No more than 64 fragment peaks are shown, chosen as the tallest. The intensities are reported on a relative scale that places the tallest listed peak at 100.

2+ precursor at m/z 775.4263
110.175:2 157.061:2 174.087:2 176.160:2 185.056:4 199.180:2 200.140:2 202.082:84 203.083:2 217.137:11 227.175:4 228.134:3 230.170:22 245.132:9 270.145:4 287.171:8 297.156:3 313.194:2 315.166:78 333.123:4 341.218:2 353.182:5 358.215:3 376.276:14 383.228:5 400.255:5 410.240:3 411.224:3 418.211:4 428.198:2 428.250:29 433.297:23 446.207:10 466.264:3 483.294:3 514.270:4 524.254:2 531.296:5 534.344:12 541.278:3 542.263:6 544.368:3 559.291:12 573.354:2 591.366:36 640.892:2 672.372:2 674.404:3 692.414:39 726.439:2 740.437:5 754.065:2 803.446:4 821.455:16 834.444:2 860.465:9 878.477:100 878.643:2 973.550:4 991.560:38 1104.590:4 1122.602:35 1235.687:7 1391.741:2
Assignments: 376.28 -> y1 +K[+229.1629], 433.30 -> y2 +G, 534.34 -> y3 +T, 591.37 -> y4 +G, 692.41 -> y5 +T, 821.46 -> y6 +E, 878.48 -> y7 +G, 991.56 -> y8 +I, 1122.60 -> y9 +M, 1235.69 -> y10 +I, 202.08 -> b2 +SN, 315.17 -> b3 +I, 428.25 -> b4 +I, 559.29 -> b5 +M, 672.37 -> b6 +I, 573.35 -> y4-18, 674.40 -> y5-18, 803.45 -> y6-18, 860.47 -> y7-18, 973.55 -> y8-18, 1104.59 -> y9-18, 185.06 -> b2-17, 297.16 -> b3-18, 410.24 -> b4-18, 411.22 -> b4-17, 541.28 -> b5-18, 542.26 -> b5-17, 174.09 -> a2, 287.17 -> a3, 400.26 -> a4, 531.30 -> a5, 199.18 -> int. II-28, 200.14 -> int. NI-28, 217.14 -> int. IM-28, 227.18 -> int. II, 228.13 -> int. NI, 245.13 -> int. IM, 341.22 -> int. NII, 358.22 -> int. IIM, 230.17 -> intact tag, 203.08 -> b2 iso1
Candidates:
#1 SNIIMIGETGTGK[+229.1629] [0.99]
Mods: a TMT 6/10/11-plex tag on K13
Elemental formula: C63[13C]4H117N16[15N]O22S
Monoisotopic mass: 1548.8384 Da
Matched intensity: 90%
Bond coverage: 11 of 12
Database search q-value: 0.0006
Order not shown by the fragments: S1-N2

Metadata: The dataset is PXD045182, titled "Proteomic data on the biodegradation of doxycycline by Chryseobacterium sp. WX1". Organism(s): Chryseobacterium sp. P567. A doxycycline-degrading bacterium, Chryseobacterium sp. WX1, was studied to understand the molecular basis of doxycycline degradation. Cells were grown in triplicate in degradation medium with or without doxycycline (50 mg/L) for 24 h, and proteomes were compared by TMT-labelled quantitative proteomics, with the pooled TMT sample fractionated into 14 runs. Experimental condition: strain: WX1; material: cells; time: 24 h; medium: doxycycline degradation medium. Protease for the digest: trypsin. The measurements used Orbitrap Exploris 480 as the mass spectrometer and HCD for fragmentation.